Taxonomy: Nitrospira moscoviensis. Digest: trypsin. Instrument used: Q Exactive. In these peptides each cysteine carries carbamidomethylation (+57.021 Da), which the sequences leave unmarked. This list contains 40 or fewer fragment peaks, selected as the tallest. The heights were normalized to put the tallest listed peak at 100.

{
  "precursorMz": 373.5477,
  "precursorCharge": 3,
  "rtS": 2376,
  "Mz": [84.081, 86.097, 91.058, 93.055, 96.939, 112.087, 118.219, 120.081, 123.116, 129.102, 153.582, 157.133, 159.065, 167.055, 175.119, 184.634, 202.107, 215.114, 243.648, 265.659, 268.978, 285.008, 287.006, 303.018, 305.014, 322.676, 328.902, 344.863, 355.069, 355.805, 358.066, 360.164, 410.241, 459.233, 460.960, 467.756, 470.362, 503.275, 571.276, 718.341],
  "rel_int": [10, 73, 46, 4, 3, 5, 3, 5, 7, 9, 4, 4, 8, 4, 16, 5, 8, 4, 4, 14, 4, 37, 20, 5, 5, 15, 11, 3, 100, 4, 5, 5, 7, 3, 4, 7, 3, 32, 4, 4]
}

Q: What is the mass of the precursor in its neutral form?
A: 1117.621 Da, i.e. (m/z − 1.00728) × 3.

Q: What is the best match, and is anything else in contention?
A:
1. IADRVEFLR (0.95)

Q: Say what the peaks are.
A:
86.10	immonium L/I
112.09	immonium R-NH3
120.08	immonium F
157.13	a2
175.12	y1
410.24	y6 2+
467.76	y7 2+
503.28	y8 2+

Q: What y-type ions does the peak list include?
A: y1, y6, y7 and y8.

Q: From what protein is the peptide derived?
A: Endolytic murein transglycosylase (mltG, A0A0K2GD72), residues 134 to 142.

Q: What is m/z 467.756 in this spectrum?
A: The ion y7 2+ accounts for m/z 467.756: the last 7 residues (DRVEFLR), charge 2+.

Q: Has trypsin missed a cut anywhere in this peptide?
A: Uncut after R4; total 1.